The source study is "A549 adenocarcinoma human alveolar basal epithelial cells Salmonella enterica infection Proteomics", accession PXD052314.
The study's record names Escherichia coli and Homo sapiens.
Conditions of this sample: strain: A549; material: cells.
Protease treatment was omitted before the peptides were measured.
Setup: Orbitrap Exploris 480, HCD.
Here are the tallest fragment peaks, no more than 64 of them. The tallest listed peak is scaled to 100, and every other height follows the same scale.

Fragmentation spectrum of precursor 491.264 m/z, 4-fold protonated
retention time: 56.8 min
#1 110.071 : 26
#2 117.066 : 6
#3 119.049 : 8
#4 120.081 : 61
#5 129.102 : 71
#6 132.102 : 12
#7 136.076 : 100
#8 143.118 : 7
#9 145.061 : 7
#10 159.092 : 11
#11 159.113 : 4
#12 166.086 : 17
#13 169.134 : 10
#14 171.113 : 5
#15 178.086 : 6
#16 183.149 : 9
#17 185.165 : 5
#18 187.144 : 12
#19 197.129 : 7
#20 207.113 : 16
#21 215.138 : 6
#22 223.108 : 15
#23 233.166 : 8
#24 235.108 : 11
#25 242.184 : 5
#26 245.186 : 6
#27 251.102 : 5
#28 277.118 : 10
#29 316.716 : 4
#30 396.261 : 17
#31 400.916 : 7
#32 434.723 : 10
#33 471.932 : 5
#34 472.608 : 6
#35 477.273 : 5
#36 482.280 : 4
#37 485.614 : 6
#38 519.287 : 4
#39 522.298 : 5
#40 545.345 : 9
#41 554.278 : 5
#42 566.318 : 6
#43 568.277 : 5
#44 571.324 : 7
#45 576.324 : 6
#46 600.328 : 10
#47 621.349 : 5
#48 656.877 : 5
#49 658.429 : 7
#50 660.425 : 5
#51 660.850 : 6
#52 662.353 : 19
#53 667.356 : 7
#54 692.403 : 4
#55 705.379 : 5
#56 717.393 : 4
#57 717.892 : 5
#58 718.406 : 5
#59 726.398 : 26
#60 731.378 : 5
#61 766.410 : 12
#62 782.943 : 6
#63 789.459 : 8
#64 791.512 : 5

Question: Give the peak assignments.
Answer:
| m/z | ion |
|---|---|
| 132.102 | y1 |
| 245.186 | y2 |
| 791.512 | y6 |
| 396.261 | y6 2+ |
| 482.280 | y8 2+ |
| 576.324 | y10 2+ |
| 662.353 | y12 2+ |
| 726.398 | y13 2+ |
| 782.943 | y14 2+ |
| 522.298 | y14 3+ |
| 571.324 | y15 3+ |
| 600.328 | y16 3+ |
| 251.102 | b2 |
| 717.393 | y13-H2O 2+ |
| 717.892 | y13-NH3 2+ |
| 621.349 | b5-H2O |
| 223.108 | a2 |
| 117.066 | int SG-CO |
| 145.061 | int SG |
| 207.113 | int SF-CO |
| 235.108 | int SF |
| 242.184 | int IK |
| 120.081 | F immonium |
| 136.076 | Y immonium |

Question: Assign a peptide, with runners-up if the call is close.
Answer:
1. YSFIKGDTSGDYRKVLL 99%

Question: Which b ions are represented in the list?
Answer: b2.

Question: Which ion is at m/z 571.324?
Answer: At m/z 571.324: y15 3+, corresponding to the last 15 residues (FIKGDTSGDYRKVLL), charge 3+.

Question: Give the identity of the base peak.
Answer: The ion at m/z 136.076 is Y immonium, corresponding to the immonium ion of tyrosine.